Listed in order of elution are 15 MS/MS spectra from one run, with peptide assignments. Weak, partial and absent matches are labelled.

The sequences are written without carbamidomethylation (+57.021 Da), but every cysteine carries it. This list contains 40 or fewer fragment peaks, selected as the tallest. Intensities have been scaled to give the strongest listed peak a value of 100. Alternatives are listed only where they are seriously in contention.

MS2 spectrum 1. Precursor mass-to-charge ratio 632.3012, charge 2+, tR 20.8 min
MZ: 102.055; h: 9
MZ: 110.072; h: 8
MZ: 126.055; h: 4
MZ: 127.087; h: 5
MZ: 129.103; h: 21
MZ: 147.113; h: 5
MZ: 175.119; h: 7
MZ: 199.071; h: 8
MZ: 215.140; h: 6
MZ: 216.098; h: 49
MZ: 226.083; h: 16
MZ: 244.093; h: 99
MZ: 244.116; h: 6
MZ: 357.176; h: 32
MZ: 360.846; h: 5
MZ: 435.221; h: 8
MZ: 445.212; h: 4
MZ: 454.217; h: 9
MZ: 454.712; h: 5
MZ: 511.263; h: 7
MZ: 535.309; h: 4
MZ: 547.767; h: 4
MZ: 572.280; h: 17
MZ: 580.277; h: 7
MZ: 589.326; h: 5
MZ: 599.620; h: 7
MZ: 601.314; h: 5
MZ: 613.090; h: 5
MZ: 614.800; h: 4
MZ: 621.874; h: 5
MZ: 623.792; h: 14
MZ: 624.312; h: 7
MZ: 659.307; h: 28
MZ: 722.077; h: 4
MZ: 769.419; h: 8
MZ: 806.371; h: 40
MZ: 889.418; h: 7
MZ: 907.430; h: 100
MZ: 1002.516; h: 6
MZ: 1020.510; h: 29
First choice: NEITFSHNSSK (very strong, 99%)
PTMs: none
Elemental formula: C53H82N16O20
Share of listed intensity explained: 82%
Backbone bonds with an ion: 7 of 10
From protein: CASP8-associated protein 2 (CASP8AP2, Q9UKL3)
Residues: 395-405
Residues whose order the peaks leave open: N1-E2, N8-S10
Labelled peaks:
  147.113 y1
  435.221 y4
  572.280 y5
  659.307 y6
  806.371 y7
  907.430 y8
  454.217 y8^2+
  1020.510 y9
  244.093 b2
  357.176 b3
  129.103 y1-H2O
  889.418 y8-H2O
  445.212 y8-H2O^2+
  1002.516 y9-H2O
  226.083 b2-H2O
  216.098 a2
  623.792 prec-NH3^2+
  215.140 internal-IT
  102.055 imm. E
  110.072 imm. H

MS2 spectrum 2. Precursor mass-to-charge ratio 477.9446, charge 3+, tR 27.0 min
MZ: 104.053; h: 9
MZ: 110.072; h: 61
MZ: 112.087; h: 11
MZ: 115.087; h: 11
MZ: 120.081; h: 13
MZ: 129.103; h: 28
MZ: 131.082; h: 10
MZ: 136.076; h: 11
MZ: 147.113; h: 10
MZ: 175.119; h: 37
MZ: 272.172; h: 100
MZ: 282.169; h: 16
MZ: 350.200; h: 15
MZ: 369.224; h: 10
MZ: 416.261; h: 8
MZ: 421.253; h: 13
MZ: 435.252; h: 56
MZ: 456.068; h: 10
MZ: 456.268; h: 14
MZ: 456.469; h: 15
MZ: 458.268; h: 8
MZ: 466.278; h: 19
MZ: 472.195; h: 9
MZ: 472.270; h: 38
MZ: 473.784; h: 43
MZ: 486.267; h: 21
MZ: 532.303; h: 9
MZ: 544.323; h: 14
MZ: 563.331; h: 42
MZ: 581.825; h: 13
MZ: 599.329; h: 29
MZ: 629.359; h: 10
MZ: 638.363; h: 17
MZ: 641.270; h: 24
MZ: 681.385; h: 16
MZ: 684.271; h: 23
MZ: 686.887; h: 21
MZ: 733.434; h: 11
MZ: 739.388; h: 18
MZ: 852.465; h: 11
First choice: RLSEGRGLPPPPR (very strong, 99%)
PTMs: none
Elemental formula: C62H106N22O17
Share of listed intensity explained: 60%
Backbone bonds with an ion: 9 of 12
From protein: Scaffold attachment factor B2 (SAFB2, Q14151)
Residues: 830-842
Residues whose order the peaks leave open: S3-E4, G5-R6, G7-L8
Labelled peaks:
  175.119 y1
  272.172 y2
  369.224 y3
  466.278 y4
  563.331 y5
  282.169 y5^2+
  733.434 y7
  473.784 y9^2+
  581.825 y11^2+
  638.363 y12^2+
  486.267 b4
  350.200 b6^2+
  435.252 b8^2+
  532.303 b10^2+
  629.359 b12^2+
  681.385 b6-H2O
  739.388 b7-NH3
  852.465 b8-NH3
  472.270 prec-NH3^3+
  112.087 imm. R-NH3

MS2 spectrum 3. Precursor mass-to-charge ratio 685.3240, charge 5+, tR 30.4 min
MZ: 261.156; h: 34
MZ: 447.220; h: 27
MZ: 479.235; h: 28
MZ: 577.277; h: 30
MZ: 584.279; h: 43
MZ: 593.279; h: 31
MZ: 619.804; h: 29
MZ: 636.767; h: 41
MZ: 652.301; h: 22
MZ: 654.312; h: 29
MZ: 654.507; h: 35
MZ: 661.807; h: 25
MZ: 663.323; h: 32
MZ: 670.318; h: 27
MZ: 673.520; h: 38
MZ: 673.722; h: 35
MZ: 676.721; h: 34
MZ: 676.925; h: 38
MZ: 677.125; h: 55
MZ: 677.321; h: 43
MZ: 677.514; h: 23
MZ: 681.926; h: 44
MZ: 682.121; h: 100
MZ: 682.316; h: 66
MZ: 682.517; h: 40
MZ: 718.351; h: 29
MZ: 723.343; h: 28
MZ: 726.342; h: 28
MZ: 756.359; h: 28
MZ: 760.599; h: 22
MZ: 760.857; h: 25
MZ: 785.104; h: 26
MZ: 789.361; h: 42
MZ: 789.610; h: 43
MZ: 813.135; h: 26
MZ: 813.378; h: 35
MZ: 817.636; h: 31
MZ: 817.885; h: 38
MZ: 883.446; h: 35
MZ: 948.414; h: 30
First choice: (+43.01)-IIDHSHSDGLHTIHEHDLHAAAHNHHGENK (strong, 90%)
PTMs: carbamylation on the N-terminus
Elemental formula: C144H212N52O47
Share of listed intensity explained: 19%
Backbone bonds with an ion: 8 of 29
From protein: Zinc transporter ZIP10 (SLC39A10, Q9ULF5)
Residues: 604-633
Residues whose order the peaks leave open: I1-D8, G9-H11, T12-D17, A20-H25, G27-E28, N29-K30
Labelled peaks:
  261.156 y2
  447.220 y4
  584.279 y5
  593.279 y11^2+
  661.807 y12^2+
  718.351 y13^2+
  479.235 y13^3+
  723.343 y19^3+
  948.414 b8

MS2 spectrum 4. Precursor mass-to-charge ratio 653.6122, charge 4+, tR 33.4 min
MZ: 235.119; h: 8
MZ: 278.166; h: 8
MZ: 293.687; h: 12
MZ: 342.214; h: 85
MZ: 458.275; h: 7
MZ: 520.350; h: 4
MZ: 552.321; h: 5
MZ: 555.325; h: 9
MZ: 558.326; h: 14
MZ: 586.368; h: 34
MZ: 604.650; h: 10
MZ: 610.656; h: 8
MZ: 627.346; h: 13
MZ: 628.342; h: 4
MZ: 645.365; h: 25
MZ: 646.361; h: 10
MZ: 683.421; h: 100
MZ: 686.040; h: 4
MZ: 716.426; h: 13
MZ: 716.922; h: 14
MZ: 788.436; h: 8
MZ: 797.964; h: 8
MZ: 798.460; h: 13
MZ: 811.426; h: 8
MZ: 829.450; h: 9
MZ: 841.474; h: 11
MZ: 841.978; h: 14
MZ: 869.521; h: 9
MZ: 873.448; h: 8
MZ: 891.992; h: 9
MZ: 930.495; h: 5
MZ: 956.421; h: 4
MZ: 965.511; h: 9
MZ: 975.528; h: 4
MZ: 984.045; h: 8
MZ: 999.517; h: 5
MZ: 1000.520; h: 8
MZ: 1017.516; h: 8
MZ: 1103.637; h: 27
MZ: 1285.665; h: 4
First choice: KQSTISPSTSYSLKPHSVPPVSRK (strong, 90%)
PTMs: none
Elemental formula: C115H191N33O36
Share of listed intensity explained: 84%
Backbone bonds with an ion: 11 of 23
From protein: MAX gene-associated protein (MGA, Q8IWI9)
Residues: 874-897
Residues whose order the peaks leave open: K1-I5, P7-S8, S12-K14, P15-H16, P20-K24
Labelled peaks:
  586.368 y5
  293.687 y5^2+
  683.421 y6
  342.214 y6^2+
  869.521 y8
  1103.637 y10
  552.321 y10^2+
  716.426 y13^2+
  797.964 y14^2+
  841.474 y15^2+
  891.992 y16^2+
  984.045 y18^2+
  558.326 b5
  645.365 b6
  829.450 b8
  930.495 b9
  1017.516 b10
  610.656 b17^3+
  975.528 y18-NH3^2+
  627.346 b6-H2O
  628.342 b6-NH3
  811.426 b8-H2O
  999.517 b10-H2O
  235.119 internal-PH
  716.922 y13^2+ 13C
  798.460 y14^2+ 13C
  841.978 y15^2+ 13C

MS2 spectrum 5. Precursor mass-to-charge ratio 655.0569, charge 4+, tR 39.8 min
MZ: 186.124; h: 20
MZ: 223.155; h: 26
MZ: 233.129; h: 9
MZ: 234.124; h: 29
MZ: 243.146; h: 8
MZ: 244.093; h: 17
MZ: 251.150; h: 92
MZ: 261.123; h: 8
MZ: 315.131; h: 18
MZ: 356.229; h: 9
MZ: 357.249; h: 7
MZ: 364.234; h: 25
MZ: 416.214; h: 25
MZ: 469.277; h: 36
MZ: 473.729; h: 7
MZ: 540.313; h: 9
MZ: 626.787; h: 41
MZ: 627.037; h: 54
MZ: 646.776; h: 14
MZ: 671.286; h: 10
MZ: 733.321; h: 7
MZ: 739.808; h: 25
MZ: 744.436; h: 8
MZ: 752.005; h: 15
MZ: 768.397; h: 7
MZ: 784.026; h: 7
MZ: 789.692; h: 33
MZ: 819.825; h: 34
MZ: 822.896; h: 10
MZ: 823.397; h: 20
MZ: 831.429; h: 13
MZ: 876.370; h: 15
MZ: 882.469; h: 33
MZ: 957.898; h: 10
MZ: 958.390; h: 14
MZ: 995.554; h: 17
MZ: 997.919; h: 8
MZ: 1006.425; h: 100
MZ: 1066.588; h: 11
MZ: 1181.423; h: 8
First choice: IHLGGKPYLCGECGEDFSEHRR (strong, 90%)
PTMs: only the fixed ones
Elemental formula: C111H169N35O35S2
Share of listed intensity explained: 70%
Backbone bonds with an ion: 11 of 21
From protein: Zinc finger protein 202 (ZNF202, O95125)
Residues: 530-551
Residues whose order the peaks leave open: G4-K6, G11-E12, C13-E15, F17-R22
Labelled peaks:
  831.429 y6
  416.214 y6^2+
  473.729 y7^2+
  646.776 y10^2+
  739.808 y12^2+
  819.825 y13^2+
  876.370 y14^2+
  957.898 y15^2+
  1006.425 y16^2+
  671.286 y16^3+
  752.005 y19^3+
  789.692 y20^3+
  626.787 y21^4+
  251.150 b2
  364.234 b3
  997.919 y16-NH3^2+
  223.155 a2
  186.124 internal-GK
  233.129 internal-PY-CO
  243.146 internal-GGK
  261.123 internal-PY
  356.229 internal-LGGK
  627.037 y21^4+ 13C

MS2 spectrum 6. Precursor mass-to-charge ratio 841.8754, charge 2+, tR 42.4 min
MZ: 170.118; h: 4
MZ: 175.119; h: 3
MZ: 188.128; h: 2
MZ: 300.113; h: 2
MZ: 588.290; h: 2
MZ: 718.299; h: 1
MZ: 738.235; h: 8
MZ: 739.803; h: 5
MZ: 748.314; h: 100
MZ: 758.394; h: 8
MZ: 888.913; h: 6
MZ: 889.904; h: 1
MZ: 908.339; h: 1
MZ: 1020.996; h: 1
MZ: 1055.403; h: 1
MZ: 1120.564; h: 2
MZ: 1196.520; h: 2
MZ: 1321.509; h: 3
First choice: (+42.01)-KCRYCDAVFHER (strong, 90%)
PTMs: acetylation on the N-terminus
Elemental formula: C71H107N23O21S2
Share of listed intensity explained: 77%
Backbone bonds with an ion: 4 of 11
From protein: Transcriptional repressor CTCF (CTCF, P49711)
Residues: 468-479
Residues whose order the peaks leave open: K1-R3, Y4-D6, A7-V8, F9-E11
Labelled peaks:
  175.119 y1
  588.290 y4
  758.394 y6
  1196.520 y9
  748.314 y11-NH3^2+
  908.339 b6-NH3

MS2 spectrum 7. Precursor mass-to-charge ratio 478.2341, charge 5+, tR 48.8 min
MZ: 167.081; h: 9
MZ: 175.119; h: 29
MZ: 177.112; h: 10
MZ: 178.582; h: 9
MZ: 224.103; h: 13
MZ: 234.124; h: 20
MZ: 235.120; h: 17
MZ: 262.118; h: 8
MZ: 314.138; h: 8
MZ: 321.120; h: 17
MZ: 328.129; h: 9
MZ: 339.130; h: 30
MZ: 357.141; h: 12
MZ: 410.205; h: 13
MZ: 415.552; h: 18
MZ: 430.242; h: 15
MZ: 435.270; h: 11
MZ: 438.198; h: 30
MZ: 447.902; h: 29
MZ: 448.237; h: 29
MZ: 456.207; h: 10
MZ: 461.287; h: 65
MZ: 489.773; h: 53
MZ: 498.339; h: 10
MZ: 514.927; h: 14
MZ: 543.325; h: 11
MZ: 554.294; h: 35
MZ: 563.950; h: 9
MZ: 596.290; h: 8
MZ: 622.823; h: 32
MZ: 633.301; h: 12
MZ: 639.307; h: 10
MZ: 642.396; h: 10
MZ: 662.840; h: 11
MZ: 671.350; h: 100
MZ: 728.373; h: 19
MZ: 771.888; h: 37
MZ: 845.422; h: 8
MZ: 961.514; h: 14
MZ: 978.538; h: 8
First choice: DGPSVQNFSNPHEPWNRLHR (very strong, 99%)
PTMs: none
Elemental formula: C104H151N35O31
Share of listed intensity explained: 71%
Backbone bonds with an ion: 10 of 19
From protein: Autism susceptibility gene 2 protein (AUTS2, Q8WXX7)
Residues: 779-798
Residues whose order the peaks leave open: D1-S4, Q6-N7, P14-H19
Labelled peaks:
  175.119 y1
  978.538 y7
  489.773 y7^2+
  554.294 y8^2+
  622.823 y9^2+
  415.552 y9^3+
  671.350 y10^2+
  447.902 y10^3+
  728.373 y11^2+
  771.888 y12^2+
  514.927 y12^3+
  845.422 y13^2+
  563.950 y13^3+
  357.141 b4
  456.207 b5
  961.514 y7-NH3
  662.840 y10-NH3^2+
  339.130 b4-H2O
  438.198 b5-H2O
  234.124 internal-NF-CO
  235.120 internal-PH
  262.118 internal-NF
  448.237 y10^3+ 13C

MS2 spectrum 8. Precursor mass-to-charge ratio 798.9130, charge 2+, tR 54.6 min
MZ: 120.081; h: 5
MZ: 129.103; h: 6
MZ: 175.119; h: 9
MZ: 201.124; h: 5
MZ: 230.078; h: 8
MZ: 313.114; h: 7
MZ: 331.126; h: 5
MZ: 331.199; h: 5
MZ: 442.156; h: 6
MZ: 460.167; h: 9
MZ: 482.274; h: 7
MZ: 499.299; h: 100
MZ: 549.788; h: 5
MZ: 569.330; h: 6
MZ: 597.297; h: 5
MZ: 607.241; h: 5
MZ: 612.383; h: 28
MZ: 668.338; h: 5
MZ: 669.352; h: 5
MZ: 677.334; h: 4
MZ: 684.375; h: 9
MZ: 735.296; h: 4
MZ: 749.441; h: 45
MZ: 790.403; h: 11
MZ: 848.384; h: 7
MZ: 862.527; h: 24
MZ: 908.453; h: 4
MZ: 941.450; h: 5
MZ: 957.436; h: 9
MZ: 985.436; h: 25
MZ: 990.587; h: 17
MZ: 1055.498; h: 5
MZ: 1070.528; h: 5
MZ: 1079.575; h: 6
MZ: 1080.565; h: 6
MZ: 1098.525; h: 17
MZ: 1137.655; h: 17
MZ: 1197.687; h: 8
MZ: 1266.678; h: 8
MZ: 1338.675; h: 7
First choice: NDTEFQLHIPVQR (very strong, 99%)
PTMs: none
Elemental formula: C70H109N21O22
Share of listed intensity explained: 79%
Backbone bonds with an ion: 9 of 12
From protein: Highly divergent homeobox (HDX, Q7Z353)
Residues: 145-157
Residues whose order the peaks leave open: N1-D2, P10-Q12
Labelled peaks:
  175.119 y1
  499.299 y4
  612.383 y5
  749.441 y6
  862.527 y7
  990.587 y8
  1137.655 y9
  569.330 y9^2+
  684.375 y11^2+
  230.078 b2
  331.126 b3
  460.167 b4
  607.241 b5
  735.296 b6
  848.384 b7
  985.436 b8
  1098.525 b9
  482.274 y4-NH3
  313.114 b3-H2O
  442.156 b4-H2O
  1070.528 a9
  790.403 prec-NH3^2+
  120.081 imm. F

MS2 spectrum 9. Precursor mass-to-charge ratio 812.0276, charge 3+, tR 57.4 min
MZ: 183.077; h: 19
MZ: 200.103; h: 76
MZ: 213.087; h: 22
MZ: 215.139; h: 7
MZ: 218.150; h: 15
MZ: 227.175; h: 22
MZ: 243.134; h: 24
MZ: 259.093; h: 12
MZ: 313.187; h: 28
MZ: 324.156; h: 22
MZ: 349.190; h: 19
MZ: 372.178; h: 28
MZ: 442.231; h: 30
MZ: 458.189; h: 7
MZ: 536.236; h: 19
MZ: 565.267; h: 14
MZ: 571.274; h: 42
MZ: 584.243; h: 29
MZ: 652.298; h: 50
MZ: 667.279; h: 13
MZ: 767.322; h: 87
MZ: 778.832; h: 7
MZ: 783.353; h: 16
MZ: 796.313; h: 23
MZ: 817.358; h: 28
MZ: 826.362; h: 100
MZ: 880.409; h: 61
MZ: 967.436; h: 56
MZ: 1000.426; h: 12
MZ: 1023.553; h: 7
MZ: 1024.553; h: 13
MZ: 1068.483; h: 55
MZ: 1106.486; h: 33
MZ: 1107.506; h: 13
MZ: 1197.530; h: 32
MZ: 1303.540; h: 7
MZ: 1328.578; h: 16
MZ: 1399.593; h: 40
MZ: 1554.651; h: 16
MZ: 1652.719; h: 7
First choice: AQIEEPDPPEMETSLDSSEMAK (very strong, 99%)
PTMs: none
Elemental formula: C100H160N24O42S2
Share of listed intensity explained: 83%
Backbone bonds with an ion: 16 of 21
From protein: Remodeling and spacing factor 1 (RSF1, Q96T23)
Residues: 527-548
Residues whose order the peaks leave open: A1-Q2, P6-D7, P9-E10, S18-E19, A21-K22
Labelled peaks:
  218.150 y2
  349.190 y3
  565.267 y5
  652.298 y6
  767.322 y7
  967.436 y9
  1068.483 y10
  1197.530 y11
  1328.578 y12
  826.362 y15^2+
  200.103 b2
  313.187 b3
  442.231 b4
  571.274 b5
  783.353 b7
  880.409 b8
  1106.486 b10
  1554.651 b14
  817.358 y15-H2O^2+
  183.077 b2-NH3
  213.087 internal-PD
  215.139 internal-IE-CO
  243.134 internal-IE
  259.093 internal-EE
  324.156 internal-PPE
  372.178 internal-IEE
  536.236 internal-PDPPE
  667.279 internal-PDPPEM

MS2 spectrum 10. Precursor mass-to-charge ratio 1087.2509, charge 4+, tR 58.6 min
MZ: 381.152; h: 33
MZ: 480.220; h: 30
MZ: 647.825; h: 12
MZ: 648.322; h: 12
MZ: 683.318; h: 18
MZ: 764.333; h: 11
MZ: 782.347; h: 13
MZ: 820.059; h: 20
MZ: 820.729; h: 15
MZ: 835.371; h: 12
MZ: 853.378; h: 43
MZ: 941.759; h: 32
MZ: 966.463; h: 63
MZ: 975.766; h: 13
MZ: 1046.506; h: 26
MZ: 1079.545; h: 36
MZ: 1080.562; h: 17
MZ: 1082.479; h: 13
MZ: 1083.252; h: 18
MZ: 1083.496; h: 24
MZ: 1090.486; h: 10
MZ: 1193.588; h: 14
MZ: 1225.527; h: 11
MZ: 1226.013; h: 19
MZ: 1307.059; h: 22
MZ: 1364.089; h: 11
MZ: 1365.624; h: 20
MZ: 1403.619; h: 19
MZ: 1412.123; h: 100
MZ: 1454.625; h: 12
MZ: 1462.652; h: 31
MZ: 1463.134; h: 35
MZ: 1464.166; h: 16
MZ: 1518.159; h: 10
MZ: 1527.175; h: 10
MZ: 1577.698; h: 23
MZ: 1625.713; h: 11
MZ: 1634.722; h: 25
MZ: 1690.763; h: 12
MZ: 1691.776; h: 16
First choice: DHQVSNTALLNTQTPIYGTEHNSENTDFGDSGRLYYCK (strong, 90%)
PTMs: only the fixed ones
Elemental formula: C185H277N53O67S
Share of listed intensity explained: 67%
Backbone bonds with an ion: 14 of 37
From protein: Zinc finger protein 462 (ZNF462, Q96JM2)
Residues: 809-846
Residues whose order the peaks leave open: D1-Q3, S5-T7, P15-I16, G18-D27, F28-D30, S31-K38
Labelled peaks:
  1046.506 y8
  1365.624 y11
  683.318 y11^2+
  1225.527 y21^2+
  1307.059 y22^2+
  1412.123 y24^2+
  941.759 y24^3+
  1462.652 y25^2+
  1690.763 y29^2+
  381.152 b3
  480.220 b4
  782.347 b7
  853.378 b8
  966.463 b9
  1079.545 b10
  1193.588 b11
  647.825 b12^2+
  1403.619 y24-NH3^2+
  1518.159 y26-NH3^2+
  1625.713 y28-NH3^2+
  764.333 b7-H2O
  835.371 b8-H2O
  648.322 b12^2+ 13C

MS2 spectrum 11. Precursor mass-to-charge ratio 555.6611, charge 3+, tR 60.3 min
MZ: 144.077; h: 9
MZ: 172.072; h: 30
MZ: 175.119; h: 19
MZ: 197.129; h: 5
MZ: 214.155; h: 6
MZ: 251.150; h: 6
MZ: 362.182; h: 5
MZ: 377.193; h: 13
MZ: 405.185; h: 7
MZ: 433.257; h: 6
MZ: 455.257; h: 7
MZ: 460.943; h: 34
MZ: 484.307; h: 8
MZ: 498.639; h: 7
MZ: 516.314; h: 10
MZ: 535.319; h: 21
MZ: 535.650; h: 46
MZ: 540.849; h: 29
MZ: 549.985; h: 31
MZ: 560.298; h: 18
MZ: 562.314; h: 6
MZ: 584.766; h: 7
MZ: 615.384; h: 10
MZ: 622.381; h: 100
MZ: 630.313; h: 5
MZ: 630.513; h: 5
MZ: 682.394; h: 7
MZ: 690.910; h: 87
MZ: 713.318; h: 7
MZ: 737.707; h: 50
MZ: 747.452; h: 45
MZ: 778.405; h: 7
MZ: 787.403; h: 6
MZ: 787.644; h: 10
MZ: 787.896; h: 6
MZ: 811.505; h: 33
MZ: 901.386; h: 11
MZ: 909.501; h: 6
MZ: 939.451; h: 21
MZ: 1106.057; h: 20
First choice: (+43.01)-QLHYLRPVVVLER (very strong, 99%)
PTMs: carbamylation on the N-terminus
Elemental formula: C76H125N23O19
Share of listed intensity explained: 63%
Backbone bonds with an ion: 9 of 12
From protein: Zinc finger protein Rlf (RLF, Q13129)
Residues: 1878-1890
Residues whose order the peaks leave open: P7-V8, V10-E12
Labelled peaks:
  175.119 y1
  516.314 y4
  615.384 y5
  811.505 y7
  484.307 y8^2+
  540.849 y9^2+
  622.381 y10^2+
  690.910 y11^2+
  460.943 y11^3+
  747.452 y12^2+
  498.639 y12^3+
  172.072 b1
  682.394 y11-NH3^2+
  405.185 b3-NH3
  144.077 a1
  549.985 prec-NH3^3+
  197.129 internal-PV
  251.150 internal-LH
  433.257 internal-YLR

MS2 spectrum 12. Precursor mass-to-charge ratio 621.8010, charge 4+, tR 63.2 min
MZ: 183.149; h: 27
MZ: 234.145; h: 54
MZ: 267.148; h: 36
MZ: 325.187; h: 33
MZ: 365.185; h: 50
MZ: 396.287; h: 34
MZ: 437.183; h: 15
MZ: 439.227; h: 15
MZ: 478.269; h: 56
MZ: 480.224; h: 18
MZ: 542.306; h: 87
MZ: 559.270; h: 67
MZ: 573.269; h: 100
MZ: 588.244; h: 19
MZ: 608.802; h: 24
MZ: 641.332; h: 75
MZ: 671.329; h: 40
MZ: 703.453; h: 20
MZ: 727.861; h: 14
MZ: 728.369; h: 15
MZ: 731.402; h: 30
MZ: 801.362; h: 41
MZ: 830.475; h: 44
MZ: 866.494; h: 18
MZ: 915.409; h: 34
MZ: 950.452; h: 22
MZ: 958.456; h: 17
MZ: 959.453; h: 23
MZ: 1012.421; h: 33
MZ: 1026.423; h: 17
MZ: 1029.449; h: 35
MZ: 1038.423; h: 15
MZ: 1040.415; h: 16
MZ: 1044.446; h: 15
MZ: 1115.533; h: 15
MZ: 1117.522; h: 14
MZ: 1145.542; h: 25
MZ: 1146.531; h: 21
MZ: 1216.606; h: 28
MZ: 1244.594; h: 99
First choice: FFGQHDRAWVPINNCYLMSK as its M+1 isotope (strong, 90%)
PTMs: only the fixed ones
Elemental formula: C113H163N31O29S2
Share of listed intensity explained: 58%
Backbone bonds with an ion: 12 of 19
From protein: MYND-type zinc finger-containing chromatin reader ZMYND8 (ZMYND8, Q9ULU4)
Residues: 307-326
Residues whose order the peaks leave open: F1-Q4, H5-A8, S19-K20
Labelled peaks:
  234.145 y2
  365.185 y3
  478.269 y4
  641.332 y5
  801.362 y6
  915.409 y7
  1029.449 y8
  480.224 b4
  959.453 b8
  573.269 b9^2+
  1244.594 b10
  671.329 b11^2+
  1012.421 y8-NH3
  267.148 a2
  1216.606 a10
  325.187 internal-PIN
  437.183 internal-CYL
  439.227 internal-PINN

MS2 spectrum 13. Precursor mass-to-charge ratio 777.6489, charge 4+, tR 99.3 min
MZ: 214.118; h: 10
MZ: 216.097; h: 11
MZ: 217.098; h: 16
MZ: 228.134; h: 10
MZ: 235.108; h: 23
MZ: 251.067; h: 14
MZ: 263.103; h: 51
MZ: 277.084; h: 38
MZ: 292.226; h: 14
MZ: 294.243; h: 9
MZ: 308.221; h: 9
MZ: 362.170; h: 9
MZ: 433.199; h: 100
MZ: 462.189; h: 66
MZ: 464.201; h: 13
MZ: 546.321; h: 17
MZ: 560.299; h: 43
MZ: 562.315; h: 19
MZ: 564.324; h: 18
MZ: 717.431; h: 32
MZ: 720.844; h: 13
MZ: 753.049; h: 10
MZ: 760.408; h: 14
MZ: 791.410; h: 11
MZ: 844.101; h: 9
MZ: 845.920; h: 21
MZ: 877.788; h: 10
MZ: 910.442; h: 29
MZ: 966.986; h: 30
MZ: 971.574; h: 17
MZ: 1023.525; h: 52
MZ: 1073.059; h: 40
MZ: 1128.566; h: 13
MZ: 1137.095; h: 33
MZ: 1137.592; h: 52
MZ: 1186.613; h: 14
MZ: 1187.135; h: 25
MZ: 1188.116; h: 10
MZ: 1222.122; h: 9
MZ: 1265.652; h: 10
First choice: FDVNTSAVQVLIEHIGNLDRAYEFAER as its M+1 isotope (strong, 90%)
PTMs: none
Elemental formula: C138H212N38O44
Share of listed intensity explained: 45%
Backbone bonds with an ion: 13 of 26
From protein: Clathrin heavy chain 1 (CLTC, Q00610)
Residues: 1075-1101
Residues whose order the peaks leave open: F1-D2, H14-I15, G16-R27
Labelled peaks:
  720.844 y12^2+
  845.920 y14^2+
  910.442 y15^2+
  966.986 y16^2+
  1023.525 y17^2+
  1073.059 y18^2+
  1137.095 y19^2+
  1186.613 y20^2+
  791.410 y20^3+
  1222.122 y21^2+
  1265.652 y22^2+
  844.101 y22^3+
  877.788 y23^3+
  263.103 b2
  362.170 b3
  1128.566 y19-NH3^2+
  235.108 a2
  1137.592 y19^2+ 13C

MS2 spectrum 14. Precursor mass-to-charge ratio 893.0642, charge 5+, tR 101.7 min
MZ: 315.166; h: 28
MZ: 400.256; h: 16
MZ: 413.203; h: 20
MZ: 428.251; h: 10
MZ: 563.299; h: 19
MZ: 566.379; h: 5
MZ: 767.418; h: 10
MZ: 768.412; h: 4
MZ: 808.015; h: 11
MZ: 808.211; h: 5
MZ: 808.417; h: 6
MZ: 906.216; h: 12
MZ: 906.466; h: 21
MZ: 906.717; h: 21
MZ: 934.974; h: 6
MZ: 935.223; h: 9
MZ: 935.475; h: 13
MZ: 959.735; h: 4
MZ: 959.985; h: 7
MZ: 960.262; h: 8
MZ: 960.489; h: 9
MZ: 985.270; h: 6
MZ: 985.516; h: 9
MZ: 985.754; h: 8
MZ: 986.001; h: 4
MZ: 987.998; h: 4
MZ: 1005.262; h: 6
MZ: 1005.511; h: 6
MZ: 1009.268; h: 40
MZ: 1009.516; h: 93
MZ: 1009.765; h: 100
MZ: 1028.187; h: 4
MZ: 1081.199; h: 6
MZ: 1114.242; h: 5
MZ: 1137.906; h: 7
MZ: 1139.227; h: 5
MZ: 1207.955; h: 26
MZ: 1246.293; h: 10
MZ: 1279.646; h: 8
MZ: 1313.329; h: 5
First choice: LSNLPTVDPIAVCHELYNTIRDYKDEQGRLLCELFIR (weak, 60%)
Labelled peaks:
  767.418 y12^2+
  1081.199 y25^3+
  1114.242 y26^3+
  1137.906 y27^3+
  1207.955 y29^3+
  1246.293 y30^3+
  315.166 b3
  428.251 b4
  400.256 a4

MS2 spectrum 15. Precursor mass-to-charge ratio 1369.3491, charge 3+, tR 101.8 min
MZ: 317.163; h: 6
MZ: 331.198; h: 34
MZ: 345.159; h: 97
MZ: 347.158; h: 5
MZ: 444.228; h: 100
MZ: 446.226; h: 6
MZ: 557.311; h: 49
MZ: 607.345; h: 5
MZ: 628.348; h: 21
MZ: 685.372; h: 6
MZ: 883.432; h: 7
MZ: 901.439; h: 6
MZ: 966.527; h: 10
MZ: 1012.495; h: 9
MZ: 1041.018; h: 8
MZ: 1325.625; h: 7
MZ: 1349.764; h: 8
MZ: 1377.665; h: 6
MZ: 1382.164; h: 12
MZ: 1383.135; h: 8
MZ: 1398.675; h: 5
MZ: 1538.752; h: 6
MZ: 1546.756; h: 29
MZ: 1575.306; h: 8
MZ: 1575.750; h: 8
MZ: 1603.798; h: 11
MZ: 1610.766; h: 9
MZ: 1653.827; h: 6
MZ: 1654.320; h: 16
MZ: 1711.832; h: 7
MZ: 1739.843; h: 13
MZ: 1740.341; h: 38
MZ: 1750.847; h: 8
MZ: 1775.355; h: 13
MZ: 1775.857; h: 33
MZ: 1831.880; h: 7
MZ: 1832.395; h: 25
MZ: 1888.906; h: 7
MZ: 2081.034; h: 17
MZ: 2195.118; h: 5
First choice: (+43.01)-GIMVLAGDTLPIEVYCHLPVMCEDRNLPYVYIPSK (strong, 90%)
PTMs: carbamylation on the N-terminus
Elemental formula: C184H289N45O53S4
Share of listed intensity explained: 83%
Backbone bonds with an ion: 15 of 34
From protein: H/ACA ribonucleoprotein complex subunit 2 (NHP2, Q9NX24)
Residues: 77-111
Residues whose order the peaks leave open: G1-M3, P11-C16, H17-L18, P19-D24, R25-L27, P28-V30, P33-K35
Labelled peaks:
  331.198 y3
  607.345 y5
  966.527 y8
  1349.764 y11
  2081.034 y17
  1041.018 y17^2+
  1546.756 y25^2+
  1653.827 y27^2+
  1739.843 y29^2+
  1775.355 y30^2+
  345.159 b3
  444.228 b4
  557.311 b5
  628.348 b6
  685.372 b7
  901.439 b9
  1775.857 b16
  1831.880 b31^2+
  883.432 b9-H2O
  1610.766 b28-NH3^2+
  317.163 a3
  1654.320 y27^2+ 13C
  1740.341 y29^2+ 13C
  1832.395 b31^2+ 13C

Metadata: The sample originates from Homo sapiens. Sample conditions: strain: U2OS; treatment: hydroxyurea; time: 2 h; extract: His10-SUMO-2 conjugate purification (denaturing). The protease here was trypsin. Fragmented by HCD.